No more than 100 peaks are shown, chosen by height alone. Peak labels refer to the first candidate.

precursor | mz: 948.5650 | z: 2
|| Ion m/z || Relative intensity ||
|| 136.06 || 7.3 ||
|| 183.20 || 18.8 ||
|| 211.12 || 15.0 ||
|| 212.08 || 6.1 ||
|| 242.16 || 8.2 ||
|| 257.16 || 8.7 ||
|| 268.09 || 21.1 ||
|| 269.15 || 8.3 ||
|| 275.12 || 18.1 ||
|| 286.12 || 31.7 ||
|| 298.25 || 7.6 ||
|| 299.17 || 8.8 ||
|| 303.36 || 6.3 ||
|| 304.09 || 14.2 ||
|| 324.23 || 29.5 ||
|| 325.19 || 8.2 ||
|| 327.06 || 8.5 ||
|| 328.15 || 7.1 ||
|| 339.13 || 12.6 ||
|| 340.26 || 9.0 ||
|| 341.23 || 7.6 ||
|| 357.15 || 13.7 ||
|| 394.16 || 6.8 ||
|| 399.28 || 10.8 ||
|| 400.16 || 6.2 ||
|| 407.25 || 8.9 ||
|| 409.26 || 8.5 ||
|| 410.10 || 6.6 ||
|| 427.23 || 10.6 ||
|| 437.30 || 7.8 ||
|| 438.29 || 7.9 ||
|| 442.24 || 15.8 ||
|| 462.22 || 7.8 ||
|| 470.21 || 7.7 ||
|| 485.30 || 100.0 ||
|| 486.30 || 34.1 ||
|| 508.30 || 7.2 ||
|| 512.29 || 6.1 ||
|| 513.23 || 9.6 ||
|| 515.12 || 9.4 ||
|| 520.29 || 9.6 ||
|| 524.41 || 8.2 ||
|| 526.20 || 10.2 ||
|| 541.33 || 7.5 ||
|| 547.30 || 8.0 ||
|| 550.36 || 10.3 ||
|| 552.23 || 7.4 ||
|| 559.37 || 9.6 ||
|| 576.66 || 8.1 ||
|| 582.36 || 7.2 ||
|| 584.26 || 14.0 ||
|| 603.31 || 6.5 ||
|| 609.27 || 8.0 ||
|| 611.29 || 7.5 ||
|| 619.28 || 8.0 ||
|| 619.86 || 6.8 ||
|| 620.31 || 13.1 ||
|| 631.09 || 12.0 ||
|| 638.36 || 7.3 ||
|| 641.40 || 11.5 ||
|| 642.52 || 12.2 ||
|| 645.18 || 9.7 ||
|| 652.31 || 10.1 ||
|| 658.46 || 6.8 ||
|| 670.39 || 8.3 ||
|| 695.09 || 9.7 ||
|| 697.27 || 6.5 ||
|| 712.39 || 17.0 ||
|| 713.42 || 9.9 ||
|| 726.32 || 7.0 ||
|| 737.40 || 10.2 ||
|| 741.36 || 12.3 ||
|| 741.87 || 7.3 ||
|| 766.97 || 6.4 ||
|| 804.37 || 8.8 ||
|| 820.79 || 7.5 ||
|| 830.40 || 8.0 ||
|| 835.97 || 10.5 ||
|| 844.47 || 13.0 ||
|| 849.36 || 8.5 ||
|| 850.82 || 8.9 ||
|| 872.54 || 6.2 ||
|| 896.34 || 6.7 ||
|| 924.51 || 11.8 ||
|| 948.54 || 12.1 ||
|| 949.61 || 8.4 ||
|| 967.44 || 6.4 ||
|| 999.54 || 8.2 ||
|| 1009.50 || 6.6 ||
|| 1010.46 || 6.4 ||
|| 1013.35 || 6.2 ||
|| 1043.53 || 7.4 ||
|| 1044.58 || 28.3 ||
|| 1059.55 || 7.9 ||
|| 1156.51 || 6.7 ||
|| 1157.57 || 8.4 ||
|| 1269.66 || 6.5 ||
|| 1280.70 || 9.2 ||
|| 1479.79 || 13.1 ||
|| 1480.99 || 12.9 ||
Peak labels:
275.12	y2 +QK
485.30	y4 +PL
584.26	y5 +V
641.40	y6 +G
712.39	y7 +A
1043.53	y10 +SIM
1269.66	y12 +LI
1479.79	y14 +PL
304.09	b3 +TTT
257.16	y2-H2O
286.12	b3-H2O
399.28	b4-H2O
609.27	b6-H2O
486.30	y4 iso1
713.42	y7 iso1
Sequences that fit:
- TTTLPLLISIMAGVPLQK (secure, 99%)
Modified residues: none; Formula: C87H154N20O24S; Theoretical neutral mass: 1895.1166 Da; Share of listed intensity explained: 28%; Cleavages seen: 9 of 17; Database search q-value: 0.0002; Organism: Trichodesmium erythraeum; Precursor neutral mass: 1895.115 Da

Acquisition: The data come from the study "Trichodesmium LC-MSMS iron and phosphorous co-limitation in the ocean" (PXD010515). The biological material was derived from Trichodesmium erythraeum IMS101. Sample conditions: strain: IMS101. Enzyme used for proteolysis: trypsin. Acquired on Orbitrap Fusion. The fragment scans are low resolution (about ±0.5 m/z).